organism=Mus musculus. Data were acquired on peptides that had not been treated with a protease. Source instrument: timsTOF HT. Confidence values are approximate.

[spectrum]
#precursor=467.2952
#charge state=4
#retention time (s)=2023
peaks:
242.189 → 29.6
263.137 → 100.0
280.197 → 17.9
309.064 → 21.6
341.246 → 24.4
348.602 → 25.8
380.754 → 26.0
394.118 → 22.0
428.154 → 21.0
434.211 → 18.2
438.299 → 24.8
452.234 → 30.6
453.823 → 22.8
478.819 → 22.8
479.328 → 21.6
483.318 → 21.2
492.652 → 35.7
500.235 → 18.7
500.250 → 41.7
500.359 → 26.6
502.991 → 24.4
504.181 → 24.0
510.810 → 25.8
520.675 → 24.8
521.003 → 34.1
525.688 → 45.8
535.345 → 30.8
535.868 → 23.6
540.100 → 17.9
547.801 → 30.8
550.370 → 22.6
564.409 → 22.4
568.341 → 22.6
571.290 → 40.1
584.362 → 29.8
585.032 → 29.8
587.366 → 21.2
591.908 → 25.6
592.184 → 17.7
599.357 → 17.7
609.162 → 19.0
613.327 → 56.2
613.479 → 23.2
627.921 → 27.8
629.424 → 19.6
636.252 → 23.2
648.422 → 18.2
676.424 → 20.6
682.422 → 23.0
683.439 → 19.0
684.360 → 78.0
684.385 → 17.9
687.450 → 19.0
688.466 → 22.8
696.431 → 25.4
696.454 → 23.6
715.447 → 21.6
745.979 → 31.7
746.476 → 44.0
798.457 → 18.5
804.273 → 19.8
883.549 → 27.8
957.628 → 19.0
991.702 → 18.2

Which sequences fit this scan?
{"LDRDIALLKLKKPVPF": "very high"}

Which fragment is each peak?
263.137 [y2 +PF], 587.366 [y5 +KPV], 715.447 [y6 +K], 478.819 [y8^2 +KL], 591.908 [y10^2 +LL], 585.032 [y15^3], 500.250 [b4], 613.327 [b5 +I], 684.360 [b6 +A], 535.345 [b14^3], 510.810 [b9-H2O^2]

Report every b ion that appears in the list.
b4, b5, b6 and b14.

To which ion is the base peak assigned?
The peak at m/z 263.137 comes from y2, that is, the last 2 residues (PF), charge 1+.